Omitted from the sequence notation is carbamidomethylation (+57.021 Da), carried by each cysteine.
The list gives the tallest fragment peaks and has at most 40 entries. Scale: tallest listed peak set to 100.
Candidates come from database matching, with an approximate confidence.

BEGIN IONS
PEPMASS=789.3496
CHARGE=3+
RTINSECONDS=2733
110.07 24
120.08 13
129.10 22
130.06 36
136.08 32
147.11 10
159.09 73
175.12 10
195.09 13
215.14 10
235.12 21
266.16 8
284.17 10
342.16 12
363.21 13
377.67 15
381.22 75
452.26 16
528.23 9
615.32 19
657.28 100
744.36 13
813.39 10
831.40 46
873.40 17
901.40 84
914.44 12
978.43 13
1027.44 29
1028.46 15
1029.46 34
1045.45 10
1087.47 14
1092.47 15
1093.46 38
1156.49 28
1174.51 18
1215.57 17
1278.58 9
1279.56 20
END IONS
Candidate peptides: {"HGFWEPFWSVN(deam)M(ox)SEYAPHK": 0.90, "HGFWEPFWSVNM(ox)SEYAPHK isolated at M+1": 0.05}
Either deamidation, or the instrument picked a heavier isotope.
Modified residues: deamidation on N11 and oxidation on M12
Precursor mass error: +0.3 ppm
Cleavages seen: 17 of 18
Measured neutral mass: 2365.027 Da
Fragment matches, assuming the first:
657.28: b5
901.40: b7
381.22: y3
159.09: imm W
831.40: y7
1093.46: y9
1029.46: y9-64
136.08: imm Y
1156.49: b9-18
110.07: imm H
129.10: y1-18
235.12: internal PH
1279.56: y11
615.32: y5
1174.51: b9
873.40: a7
1215.57: y11-64
452.26: y4
377.67: b6(2+)
1087.47: b8
195.09: b2
978.43: y8
744.36: y6
363.21: y3-18
120.08: imm F
342.16: b3
914.44: y8-64
147.11: y1
813.39: y7-18
284.17: y2
528.23: b4
266.16: y2-18

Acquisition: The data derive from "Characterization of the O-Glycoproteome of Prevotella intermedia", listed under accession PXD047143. The analysed material came from Prevotella intermedia ATCC 25611 = DSM 20706. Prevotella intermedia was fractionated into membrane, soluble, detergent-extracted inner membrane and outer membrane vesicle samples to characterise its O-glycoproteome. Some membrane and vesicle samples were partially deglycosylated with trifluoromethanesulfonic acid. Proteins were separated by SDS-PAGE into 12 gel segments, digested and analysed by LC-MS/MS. Experimental condition: strain: ATCC 25611. Peptides were generated by digestion with trypsin. Instrument used: Orbitrap Fusion Lumos.